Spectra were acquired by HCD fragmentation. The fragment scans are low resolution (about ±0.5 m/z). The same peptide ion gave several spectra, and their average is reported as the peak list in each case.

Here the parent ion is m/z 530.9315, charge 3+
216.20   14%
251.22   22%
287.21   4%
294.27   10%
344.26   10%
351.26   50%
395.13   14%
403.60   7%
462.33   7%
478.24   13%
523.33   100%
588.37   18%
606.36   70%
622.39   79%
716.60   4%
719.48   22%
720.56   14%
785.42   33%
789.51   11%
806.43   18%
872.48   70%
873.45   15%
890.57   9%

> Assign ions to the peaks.
y2 (294.27), y3 (351.26), y5 (523.33), y6 (622.39), y7 (785.42), y8 (872.48), b3 (344.26), b5 (606.36), b6 (719.48), b7 (806.43), b7 2+ (403.60), b5-H2O (588.37), y8 isotope (873.45)

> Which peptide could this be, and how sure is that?
KNTDFISYVGDGFK (firm, 99%)